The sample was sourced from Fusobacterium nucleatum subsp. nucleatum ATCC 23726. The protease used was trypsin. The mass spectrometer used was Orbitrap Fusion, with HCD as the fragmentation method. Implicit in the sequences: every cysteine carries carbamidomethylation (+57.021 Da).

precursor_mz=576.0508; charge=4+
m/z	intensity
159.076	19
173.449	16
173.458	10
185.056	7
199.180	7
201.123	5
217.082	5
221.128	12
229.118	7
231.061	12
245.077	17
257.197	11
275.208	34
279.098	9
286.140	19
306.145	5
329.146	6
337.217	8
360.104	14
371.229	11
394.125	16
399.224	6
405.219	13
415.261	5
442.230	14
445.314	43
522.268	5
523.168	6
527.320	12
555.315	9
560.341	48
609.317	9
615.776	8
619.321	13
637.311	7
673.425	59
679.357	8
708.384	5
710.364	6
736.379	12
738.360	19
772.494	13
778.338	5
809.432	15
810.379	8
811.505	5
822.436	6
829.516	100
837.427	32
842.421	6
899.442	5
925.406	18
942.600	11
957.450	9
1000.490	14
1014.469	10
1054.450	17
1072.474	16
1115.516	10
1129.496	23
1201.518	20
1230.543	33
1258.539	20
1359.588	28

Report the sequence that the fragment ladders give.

The precursor at m/z 576.0508 with charge 4+ has a neutral mass of 2300.174 Da.

Starting from water plus a proton (19.018), the y series reads from the C-terminus:
y2 275.208: +256.190 = perhaps K + K
y4 445.314: +170.106 = a gap (could be A + V, or G + L/I, in either order)
y5 560.341: +115.027 = D
y6 673.425: +113.084 = L/I
y7 772.494: +99.069 = V
y8 829.516: +57.022 = G
y9 942.600: +113.084 = L/I
Mass difference, last y ion to MH+: 1358.58 = a stretch that the mass alone does not identify

b series, N-terminal residue first, counted from a proton (1.007):
b2 159.076: +158.069 = a gap (could be A + S, or G + T, in either order)
b3 306.145: +147.069 = F
b5 609.317: +303.172 = a gap (could be F + R, in either order)
b6 738.360: +129.043 = E
b7 837.427: +99.067 = V
b8 1000.490: +163.063 = Y
b9 1115.516: +115.026 = D
b10 1230.543: +115.027 = D
b11 1359.588: +129.045 = E

Putting the steps together: [158.069]F[303.172]EVYDDELGVLD[170.106][256.190]. This is not a full sequence. L is written for L/I.

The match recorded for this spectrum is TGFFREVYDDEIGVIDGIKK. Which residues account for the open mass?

158.069 Da is TG, whose residues add up to 158.069.
303.172 Da is FR, whose residues add up to 303.170.
170.106 Da is GI, whose residues add up to 170.106.
256.190 Da is KK, whose residues add up to 256.190.
Its calculated mass is 2300.169 Da, and the precursor gives 2300.174.

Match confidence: 0.99
Fragment matches: 275.21 y2; 445.31 y4; 560.34 y5; 673.43 y6; 337.22 y6 2+; 772.49 y7; 829.52 y8; 415.26 y8 2+; 942.60 y9; 159.08 b2; 306.15 b3; 609.32 b5; 738.36 b6; 837.43 b7; 1000.49 b8; 1115.52 b9; 1230.54 b10; 615.78 b10 2+; 1359.59 b11; 957.45 b17 2+; 257.20 y2-H2O; 811.51 y8-H2O; 527.32 y10-H2O 2+; 710.36 a6; 809.43 a7; 201.12 int. EV-CO; 217.08 int. DE-CO; 229.12 int. EV; 231.06 int. DD; 245.08 int. DE; 279.10 int. YD; 286.14 int. IDG; 360.10 int. DDE; 394.13 int. YDD; 399.22 int. EIGV; 523.17 int. YDDE